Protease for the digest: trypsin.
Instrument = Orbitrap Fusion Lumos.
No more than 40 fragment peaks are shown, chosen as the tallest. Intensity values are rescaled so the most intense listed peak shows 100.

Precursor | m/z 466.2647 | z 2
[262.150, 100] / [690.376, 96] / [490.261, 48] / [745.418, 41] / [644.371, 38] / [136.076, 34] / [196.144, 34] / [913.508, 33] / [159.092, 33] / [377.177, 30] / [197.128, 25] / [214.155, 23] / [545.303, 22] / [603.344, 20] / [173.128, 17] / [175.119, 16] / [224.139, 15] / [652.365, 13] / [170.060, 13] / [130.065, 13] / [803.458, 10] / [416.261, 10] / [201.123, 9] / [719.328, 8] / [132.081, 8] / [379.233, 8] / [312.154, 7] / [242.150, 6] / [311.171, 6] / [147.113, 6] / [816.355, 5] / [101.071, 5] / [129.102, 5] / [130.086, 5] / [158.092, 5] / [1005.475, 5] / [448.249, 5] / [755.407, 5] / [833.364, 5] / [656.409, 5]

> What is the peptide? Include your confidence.
1. QLSLLDSR - secure

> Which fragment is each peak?
175.119 y1; 262.150 y2; 377.177 y3; 490.261 y4; 603.344 y5; 690.376 y6; 803.458 y7; 242.150 b2; 158.092 y1-NH3; 224.139 b2-H2O; 311.171 b3-H2O; 312.154 b3-NH3; 652.365 b6-H2O; 101.071 a1; 214.155 a2; 173.128 internal LS-CO; 201.123 internal LS

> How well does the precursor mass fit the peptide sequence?
Against the calculated m/z of 466.2640, the error is +1.5 ppm.